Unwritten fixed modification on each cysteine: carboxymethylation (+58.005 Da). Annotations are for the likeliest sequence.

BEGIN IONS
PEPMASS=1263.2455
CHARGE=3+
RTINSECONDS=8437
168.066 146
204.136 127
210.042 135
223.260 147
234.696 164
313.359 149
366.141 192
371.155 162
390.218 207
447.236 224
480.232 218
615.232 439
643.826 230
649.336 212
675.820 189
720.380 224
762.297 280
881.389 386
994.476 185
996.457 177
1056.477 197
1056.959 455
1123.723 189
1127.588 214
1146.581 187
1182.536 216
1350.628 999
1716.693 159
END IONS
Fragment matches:
204.136 y2 +GK
390.218 y3 +W
447.236 y4 +G
649.336 y6 +TT
720.380 y7 +A
881.389 y8 +C
994.476 y9 +L
1182.536 y11 +GM
1350.628 y13 +PA
675.820 y13^2
1056.477 y20^2
1127.588 b11-H2O
615.232 int(PSADED)
Rank 1: LATPAQFSETVSAVCLPSADEDFPAGMLCATTGWGK (90%)
Mods: only the fixed ones
Formula: C165H251N39O57S3
Intensity explained: 56%
Bonds covered: 10 of 35
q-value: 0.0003
From protein: Chymotrypsinogen B (P00767)
Observed mass: 3786.715 Da

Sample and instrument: This one is from Sus scrofa. Sample conditions: material: vocal fold; treatment: decellularized. The proteins underwent trypsin digestion. Spectra were acquired on Orbitrap Fusion.